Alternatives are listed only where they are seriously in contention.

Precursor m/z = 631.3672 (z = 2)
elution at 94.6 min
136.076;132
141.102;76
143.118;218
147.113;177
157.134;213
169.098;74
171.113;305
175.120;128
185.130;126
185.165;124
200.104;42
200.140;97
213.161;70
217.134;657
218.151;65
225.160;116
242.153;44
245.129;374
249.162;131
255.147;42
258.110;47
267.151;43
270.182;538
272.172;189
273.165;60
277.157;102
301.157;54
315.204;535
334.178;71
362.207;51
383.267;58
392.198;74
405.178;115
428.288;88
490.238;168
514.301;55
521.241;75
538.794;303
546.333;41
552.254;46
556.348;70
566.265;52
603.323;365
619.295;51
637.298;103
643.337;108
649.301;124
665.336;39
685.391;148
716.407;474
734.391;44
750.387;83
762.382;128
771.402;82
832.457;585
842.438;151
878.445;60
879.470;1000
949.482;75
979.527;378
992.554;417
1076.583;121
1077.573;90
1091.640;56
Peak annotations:
175.120,y1
490.238,y4
603.323,y5
716.407,y6
879.470,y7
992.554,y8
171.113,b2
270.182,b3
383.267,b4
546.333,b5
143.118,a2
136.076,imm. Y
Match: GLVIYIINNSR
Match confidence: 99%
Other possibilities: none
Modifications: none; Chemical formula: C57H96N16O16; Share of listed intensity explained: 36%; Bond coverage: 7 of 10; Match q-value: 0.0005; Order not fixed by the main ion series: G1-L2, N8-S10
Another precursor seems to contribute: IAPFFEQLPAK (2+), giving y1 147.113, b2 185.130, y2 218.151, y3 315.204, y4 428.288, y5 556.348, y6 685.391, y7 832.457, y8 979.527, y9 1076.583

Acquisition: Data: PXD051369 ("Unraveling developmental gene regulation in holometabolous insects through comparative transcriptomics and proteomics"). This one is from Bombyx mori. Sample details: material: whole animal; time: pupa, day 3 post-pupation; stage: pupa. Proteolytic enzyme: trypsin. Fragmentation by HCD; spectra measured on Orbitrap Exploris 480.